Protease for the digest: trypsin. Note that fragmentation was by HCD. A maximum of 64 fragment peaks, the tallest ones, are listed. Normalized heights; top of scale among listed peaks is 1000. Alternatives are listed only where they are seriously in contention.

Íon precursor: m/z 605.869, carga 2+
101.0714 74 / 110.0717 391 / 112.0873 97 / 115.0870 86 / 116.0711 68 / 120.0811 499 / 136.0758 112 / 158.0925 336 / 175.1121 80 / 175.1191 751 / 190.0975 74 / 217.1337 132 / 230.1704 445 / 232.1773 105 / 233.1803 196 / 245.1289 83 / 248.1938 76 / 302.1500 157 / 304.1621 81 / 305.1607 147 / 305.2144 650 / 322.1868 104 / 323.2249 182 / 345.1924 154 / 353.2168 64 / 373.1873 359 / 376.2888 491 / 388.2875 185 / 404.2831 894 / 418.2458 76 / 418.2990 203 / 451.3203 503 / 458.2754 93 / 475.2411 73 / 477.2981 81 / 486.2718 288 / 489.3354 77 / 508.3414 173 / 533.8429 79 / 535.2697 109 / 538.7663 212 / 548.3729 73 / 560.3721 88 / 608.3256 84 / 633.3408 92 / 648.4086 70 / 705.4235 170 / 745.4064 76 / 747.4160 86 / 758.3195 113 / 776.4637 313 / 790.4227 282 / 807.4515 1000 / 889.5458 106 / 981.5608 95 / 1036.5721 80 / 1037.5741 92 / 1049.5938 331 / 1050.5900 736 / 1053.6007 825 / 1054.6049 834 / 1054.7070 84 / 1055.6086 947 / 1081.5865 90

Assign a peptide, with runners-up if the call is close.
(+304.21)-VPFGALFR (secure)

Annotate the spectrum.
112.0873 (immonium R-17) | 120.0811 (immonium F) | 158.0925 (y_1-17) | 175.1191 (y_1) | 302.1500 (PFG internal) | 305.1607 (y_2-17) | 305.2144 (tag ion) | 322.1868 (y_2) | 373.1873 (PFGA internal) | 376.2888 (a_1) | 404.2831 (b_1) | 418.2458 (y_3-17) | 486.2718 (PFGAL internal) | 633.3408 (PFGALF internal) | 648.4086 (b_3) | 705.4235 (b_4) | 776.4637 (b_5) | 790.4227 (y_7-17) | 807.4515 (y_7) | 889.5458 (b_6)

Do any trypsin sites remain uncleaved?
No missed cleavages.